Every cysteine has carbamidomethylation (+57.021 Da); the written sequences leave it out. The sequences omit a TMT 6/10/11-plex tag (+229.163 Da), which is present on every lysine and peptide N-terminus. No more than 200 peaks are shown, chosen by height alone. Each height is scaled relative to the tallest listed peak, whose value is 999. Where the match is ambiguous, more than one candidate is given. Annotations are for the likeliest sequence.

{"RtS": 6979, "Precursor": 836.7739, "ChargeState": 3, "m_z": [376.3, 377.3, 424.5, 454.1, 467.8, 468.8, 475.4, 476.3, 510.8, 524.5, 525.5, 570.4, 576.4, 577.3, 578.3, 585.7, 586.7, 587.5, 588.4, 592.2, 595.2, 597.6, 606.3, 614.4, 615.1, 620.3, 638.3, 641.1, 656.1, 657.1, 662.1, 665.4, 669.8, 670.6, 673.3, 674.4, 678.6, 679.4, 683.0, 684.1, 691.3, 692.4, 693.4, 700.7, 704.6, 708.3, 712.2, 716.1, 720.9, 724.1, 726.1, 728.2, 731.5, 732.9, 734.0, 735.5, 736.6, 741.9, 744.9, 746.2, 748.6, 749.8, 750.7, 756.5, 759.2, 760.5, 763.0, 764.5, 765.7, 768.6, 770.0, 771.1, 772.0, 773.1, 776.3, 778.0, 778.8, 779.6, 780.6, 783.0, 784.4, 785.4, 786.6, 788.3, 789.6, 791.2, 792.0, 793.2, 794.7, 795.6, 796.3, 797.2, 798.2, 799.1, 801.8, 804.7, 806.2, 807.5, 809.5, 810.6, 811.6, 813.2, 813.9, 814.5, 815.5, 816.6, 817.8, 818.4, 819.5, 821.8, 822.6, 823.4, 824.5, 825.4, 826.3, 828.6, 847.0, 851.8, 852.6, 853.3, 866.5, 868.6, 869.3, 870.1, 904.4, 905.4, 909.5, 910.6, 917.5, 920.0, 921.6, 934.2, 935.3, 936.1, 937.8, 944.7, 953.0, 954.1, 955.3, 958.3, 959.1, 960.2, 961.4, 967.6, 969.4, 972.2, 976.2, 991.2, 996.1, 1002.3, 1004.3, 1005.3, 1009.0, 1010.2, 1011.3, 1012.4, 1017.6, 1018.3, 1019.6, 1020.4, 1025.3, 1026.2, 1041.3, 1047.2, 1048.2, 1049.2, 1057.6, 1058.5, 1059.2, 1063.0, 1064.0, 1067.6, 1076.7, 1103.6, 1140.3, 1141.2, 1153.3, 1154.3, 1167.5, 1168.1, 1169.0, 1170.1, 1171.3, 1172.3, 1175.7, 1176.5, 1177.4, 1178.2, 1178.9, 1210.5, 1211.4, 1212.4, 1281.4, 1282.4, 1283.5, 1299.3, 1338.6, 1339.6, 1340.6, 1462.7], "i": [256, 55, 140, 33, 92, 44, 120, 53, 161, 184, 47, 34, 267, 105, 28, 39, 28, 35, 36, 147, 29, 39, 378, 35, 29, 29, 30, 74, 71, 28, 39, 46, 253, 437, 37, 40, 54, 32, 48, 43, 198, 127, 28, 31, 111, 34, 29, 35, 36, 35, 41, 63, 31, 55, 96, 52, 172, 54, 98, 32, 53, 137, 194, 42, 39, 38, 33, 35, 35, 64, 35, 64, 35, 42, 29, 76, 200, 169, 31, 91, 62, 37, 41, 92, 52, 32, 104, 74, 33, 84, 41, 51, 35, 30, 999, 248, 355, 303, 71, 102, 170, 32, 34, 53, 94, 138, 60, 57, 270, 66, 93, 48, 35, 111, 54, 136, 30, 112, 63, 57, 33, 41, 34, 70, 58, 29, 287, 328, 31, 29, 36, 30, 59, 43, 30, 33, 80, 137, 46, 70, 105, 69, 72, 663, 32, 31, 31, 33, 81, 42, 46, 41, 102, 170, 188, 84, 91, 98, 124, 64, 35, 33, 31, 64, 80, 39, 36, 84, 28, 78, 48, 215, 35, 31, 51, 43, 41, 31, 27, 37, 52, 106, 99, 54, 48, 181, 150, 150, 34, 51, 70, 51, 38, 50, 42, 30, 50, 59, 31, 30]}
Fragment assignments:
- 376.3: y1 +K
- 475.4: y2 +V
- 576.4: y3 +T
- 691.3: y4 +D
- 806.2: y5 +D
- 424.5: b3++ +KME
- 467.8: b4++ +S
- 524.5: b5++ +L
- 1210.5: b6 +Y
- 606.3: b6++
- 1338.6: b7 +Q
- 669.8: b7++
- 749.8: b8++ +C
- 851.8: b10++ +GF
- 909.5: b11++ +D
- 1017.6: b13++ +DT
- 819.5: a3
- 778.8: b9++ or y11-H2O++
- 788.3: y5-H2O or y11++
- 377.3: y1 isotope
- 577.3: y3 isotope
Match: KMESLYQCGFDDTVK (99%)
Calculated monoisotopic mass: 2507.3009 Da | Precursor mass error: -0.4 ppm | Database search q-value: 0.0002 | Source protein: Patatin-like phospholipase domain-containing protein 4 (PNPLA4, P41247) | Residues: 230-244 | Organism: Homo sapiens | Order taken from the database: K1-E3, G9-F10

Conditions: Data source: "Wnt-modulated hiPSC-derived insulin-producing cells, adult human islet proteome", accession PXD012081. Sample: Homo sapiens. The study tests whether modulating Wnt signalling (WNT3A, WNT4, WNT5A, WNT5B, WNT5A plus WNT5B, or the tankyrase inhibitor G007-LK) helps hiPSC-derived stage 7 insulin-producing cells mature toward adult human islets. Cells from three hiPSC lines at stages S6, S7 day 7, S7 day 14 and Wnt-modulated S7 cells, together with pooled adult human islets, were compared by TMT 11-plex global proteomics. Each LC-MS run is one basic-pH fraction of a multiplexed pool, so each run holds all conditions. The protease used was trypsin. Mass spectrometer Orbitrap Fusion, fragmentation CID. Fragments were measured at unit resolution, so match them within 0.5 m/z.